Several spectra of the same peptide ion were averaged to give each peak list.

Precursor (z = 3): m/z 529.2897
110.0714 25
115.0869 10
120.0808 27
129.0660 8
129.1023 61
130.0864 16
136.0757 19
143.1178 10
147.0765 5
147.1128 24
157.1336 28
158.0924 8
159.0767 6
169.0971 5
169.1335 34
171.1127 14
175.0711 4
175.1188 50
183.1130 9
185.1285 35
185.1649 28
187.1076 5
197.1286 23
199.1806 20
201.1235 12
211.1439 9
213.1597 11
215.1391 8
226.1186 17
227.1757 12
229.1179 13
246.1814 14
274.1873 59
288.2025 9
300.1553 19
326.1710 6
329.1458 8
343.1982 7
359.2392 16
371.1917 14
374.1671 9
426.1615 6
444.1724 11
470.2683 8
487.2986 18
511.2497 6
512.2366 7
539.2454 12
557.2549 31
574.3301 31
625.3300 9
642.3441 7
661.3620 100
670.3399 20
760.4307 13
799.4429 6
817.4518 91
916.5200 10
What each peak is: y(1) +R (175.1188), y(2) +I (288.2025), y(3) +A (359.2392), y(4) +Q (487.2986), y(5) +S (574.3301), y(6) +S (661.3620), y(7) +V (760.4307), y(8) +G (817.4518), y(9) +V (916.5200), b(2) +IG (171.1127), b(3) +E (300.1553), b(4) +A (371.1917), b(6) +AD (557.2549), b(7) +L (670.3399), y(1)-17 (158.0924), y(4)-17 (470.2683), y(8)-18 (799.4429), b(6)-18 (539.2454), a(2) (143.1178), a(4) (343.1982), a(7) (642.3441), internal-SS-28 (147.0765), internal-AI-28 (157.1336), internal-VS-18 (169.0971), internal-SS (175.0711), internal-AI (185.1285), internal-LV-28 (185.1649), internal-VS (187.1076), internal-DL-28 (201.1235), internal-LV (213.1597), internal-DL (229.1179), internal-GEAA (329.1458), internal-SSQA (374.1671)
Sequence: IGEAADLVGVSSQAIR
Assignment confidence: 99%
Lower-ranked matches: nothing close
Modifications: none
Formula: C67H116N20O24
Theoretical neutral mass: 1584.8471 Da
Explained intensity: 60%
Bonds covered: 13 of 15
Source protein: Protein SopA (sopA, P62556)
Protein's organism: Escherichia coli
Order not shown by the fragments: I1-G2, A5-D6

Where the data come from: Source organism: Escherichia coli. Fragmented using HCD.